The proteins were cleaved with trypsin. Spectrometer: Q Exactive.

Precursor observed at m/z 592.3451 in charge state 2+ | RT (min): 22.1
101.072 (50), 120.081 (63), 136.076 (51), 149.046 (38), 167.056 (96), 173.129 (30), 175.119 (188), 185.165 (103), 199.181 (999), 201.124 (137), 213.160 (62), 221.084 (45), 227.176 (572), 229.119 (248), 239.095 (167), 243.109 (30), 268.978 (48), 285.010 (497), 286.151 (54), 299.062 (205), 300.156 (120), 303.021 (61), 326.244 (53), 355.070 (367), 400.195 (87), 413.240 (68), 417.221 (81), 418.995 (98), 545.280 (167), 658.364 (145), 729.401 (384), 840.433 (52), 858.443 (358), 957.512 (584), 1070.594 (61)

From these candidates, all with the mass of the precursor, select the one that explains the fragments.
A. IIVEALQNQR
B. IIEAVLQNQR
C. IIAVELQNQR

A fits best.

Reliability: near certain
Ion assignments: 101.072 is Imm-Q | 175.119 is y1 | 185.165 is internal IV-CO | 199.181 is a2 | 201.124 is internal VE-CO | 213.160 is internal IV | 227.176 is b2 | 229.119 is internal VE | 243.109 is internal QN | 286.151 is y2-NH3 | 300.156 is internal VEA | 326.244 is b3 | 400.195 is y3-NH3 | 413.240 is internal IVEA | 417.221 is y3 | 545.280 is y4 | 658.364 is y5 | 729.401 is y6 | 840.433 is y7-H2O | 858.443 is y7 | 957.512 is y8 | 1070.594 is y9